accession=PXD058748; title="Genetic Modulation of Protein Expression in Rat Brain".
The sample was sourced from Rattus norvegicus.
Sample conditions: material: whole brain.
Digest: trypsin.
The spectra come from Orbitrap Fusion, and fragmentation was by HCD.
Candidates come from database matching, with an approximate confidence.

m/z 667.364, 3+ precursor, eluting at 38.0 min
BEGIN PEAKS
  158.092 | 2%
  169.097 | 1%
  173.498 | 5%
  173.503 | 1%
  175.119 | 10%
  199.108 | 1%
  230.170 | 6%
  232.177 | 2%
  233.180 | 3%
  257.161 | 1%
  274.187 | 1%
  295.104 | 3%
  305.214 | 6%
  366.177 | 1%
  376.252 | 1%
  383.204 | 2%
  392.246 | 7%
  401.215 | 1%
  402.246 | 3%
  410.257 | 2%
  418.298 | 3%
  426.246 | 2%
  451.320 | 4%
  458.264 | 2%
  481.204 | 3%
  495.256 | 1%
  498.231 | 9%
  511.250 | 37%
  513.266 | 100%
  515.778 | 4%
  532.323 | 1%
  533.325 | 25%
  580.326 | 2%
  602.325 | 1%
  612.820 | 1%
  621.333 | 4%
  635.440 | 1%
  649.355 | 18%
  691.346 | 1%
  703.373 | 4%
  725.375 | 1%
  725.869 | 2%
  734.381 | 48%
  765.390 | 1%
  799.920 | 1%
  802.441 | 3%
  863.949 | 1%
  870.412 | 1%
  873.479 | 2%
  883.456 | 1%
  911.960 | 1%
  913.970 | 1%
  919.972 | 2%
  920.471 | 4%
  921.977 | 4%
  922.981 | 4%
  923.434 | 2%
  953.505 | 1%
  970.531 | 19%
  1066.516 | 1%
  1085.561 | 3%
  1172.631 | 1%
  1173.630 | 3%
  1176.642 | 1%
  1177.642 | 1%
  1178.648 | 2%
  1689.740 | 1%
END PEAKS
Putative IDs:
#1 (tmtpro)-LDPERDPAVTAEQVR 99%
Calculated mass: 1999.0659 Da
Share of listed intensity explained: 45%
Bonds covered: 12 of 14
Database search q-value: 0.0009
Neutral mass: 1999.070 Da
Order taken from the database: P3-E4, A11-E12
Annotated peaks: 158.092 (y1-NH3+) | 169.097 (int PA) | 175.119 (y1+) | 257.161 (y2-NH3+) | 274.187 (y2+) | 305.214 (tag ion) | 383.204 (int PER) | 402.246 (y3+) | 418.298 (b1+) | 458.264 (b5++) | 498.231 (int DPER) | 515.778 (b6++) | 533.325 (b2+) | 602.325 (y5+) | 612.820 (y11-NH3++) | 621.333 (y11++) | 649.355 (b9++) | 703.373 (y6+) | 725.375 (y13-H2O++) | 725.869 (y13-NH3++) | 734.381 (y13++) | 799.920 (b12++) | 802.441 (y7+) | 863.949 (b13++) | 873.479 (y8+) | 953.505 (y9-NH3+) | 970.531 (y9+) | 1085.561 (y10+)